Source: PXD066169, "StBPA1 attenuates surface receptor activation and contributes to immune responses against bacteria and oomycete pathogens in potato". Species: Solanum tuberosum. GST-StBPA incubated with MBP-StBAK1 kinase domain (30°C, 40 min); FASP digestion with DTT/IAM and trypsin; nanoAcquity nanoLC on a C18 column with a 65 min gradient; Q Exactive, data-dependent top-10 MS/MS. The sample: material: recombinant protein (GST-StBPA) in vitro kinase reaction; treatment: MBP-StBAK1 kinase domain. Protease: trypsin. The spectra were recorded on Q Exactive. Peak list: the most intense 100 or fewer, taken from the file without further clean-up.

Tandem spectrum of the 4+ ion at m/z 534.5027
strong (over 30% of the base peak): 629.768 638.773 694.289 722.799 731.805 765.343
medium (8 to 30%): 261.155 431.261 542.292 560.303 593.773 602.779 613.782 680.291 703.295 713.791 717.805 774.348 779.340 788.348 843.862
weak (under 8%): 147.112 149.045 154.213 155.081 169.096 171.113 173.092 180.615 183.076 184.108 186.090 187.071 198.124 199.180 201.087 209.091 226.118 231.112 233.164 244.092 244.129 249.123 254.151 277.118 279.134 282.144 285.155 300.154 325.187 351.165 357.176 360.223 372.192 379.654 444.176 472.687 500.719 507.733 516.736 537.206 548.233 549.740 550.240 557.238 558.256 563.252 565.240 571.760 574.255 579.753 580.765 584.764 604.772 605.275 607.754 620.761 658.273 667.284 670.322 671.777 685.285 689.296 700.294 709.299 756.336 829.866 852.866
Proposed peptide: EFLENYLLTDEGLEAVNK with a calcium ion in place of two protons (+37.947 Da); the site is not settled
How sure: possible
Peak identities:
147.11,y1+
180.62,y3++
244.13,y2-NH3+
249.12,a2+
261.16,y2+
277.12,b2+
360.22,y3+
372.19,b3-H2O+
431.26,y4+
542.29,y5-H2O+
548.23,y10-H2O++
557.24,y10++
560.30,y5+
604.77,y11-H2O++
605.28,y11-NH3++
613.78,y11++
670.32,y12++